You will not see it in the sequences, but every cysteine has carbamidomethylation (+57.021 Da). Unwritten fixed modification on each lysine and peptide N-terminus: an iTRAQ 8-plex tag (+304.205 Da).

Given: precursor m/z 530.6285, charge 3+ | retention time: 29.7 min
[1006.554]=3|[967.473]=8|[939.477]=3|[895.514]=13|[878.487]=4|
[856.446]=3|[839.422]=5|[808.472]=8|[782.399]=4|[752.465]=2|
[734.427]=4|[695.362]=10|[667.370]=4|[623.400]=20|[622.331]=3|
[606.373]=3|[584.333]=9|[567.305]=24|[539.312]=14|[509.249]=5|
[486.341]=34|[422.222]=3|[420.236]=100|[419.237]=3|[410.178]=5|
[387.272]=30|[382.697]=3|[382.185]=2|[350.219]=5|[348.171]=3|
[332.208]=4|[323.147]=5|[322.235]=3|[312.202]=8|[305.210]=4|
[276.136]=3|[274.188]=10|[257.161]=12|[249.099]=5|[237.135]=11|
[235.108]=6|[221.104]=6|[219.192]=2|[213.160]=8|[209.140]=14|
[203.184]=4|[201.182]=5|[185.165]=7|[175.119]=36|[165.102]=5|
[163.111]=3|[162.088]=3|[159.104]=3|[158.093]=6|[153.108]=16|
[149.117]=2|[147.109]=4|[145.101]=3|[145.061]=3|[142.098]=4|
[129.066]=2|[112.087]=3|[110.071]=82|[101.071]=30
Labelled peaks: 175.119 [y1], 274.188 [y2], 387.272 [y3], 486.341 [y4], 623.400 [y5], 312.202 [y5++], 808.472 [y7], 895.514 [y8], 420.236 [b1], 567.305 [b2], 695.362 [b3], 782.399 [b4], 839.422 [b5], 967.473 [b6], 158.093 [y1-NH3], 257.161 [y2-NH3], 606.373 [y5-NH3], 734.427 [y6-NH3], 878.487 [y8-NH3], 1006.554 [y9-NH3], 539.312 [a2], 667.370 [a3], 145.061 [SG internal], 185.165 [VI-CO internal], 209.140 [HV-CO internal], 213.160 [VI internal], 237.135 [HV internal], 276.136 [FQ internal], 323.147 [GQH internal], 350.219 [HVI internal], 410.178 [SGQH internal], 101.071 [Imm-Q], 110.071 [Imm-H], 112.087 [Imm-R-NH3]
Top hit: DFQSGQHVIVR
Conf.: high
Other contenders: none
Modifications: only the fixed ones
Elemental formula: C63[13C]7H112N21[15N]O20
Theoretical neutral mass: 1588.8628 Da
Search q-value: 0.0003
Neutral mass: 1588.864 Da
Order not fixed by the main ion series: none

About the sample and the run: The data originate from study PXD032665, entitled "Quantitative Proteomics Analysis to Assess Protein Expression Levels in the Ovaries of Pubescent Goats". The origin of the sample is Capra hircus. Proteins were subjected to digestion with trypsin. The instrument in this experiment was Q Exactive HF.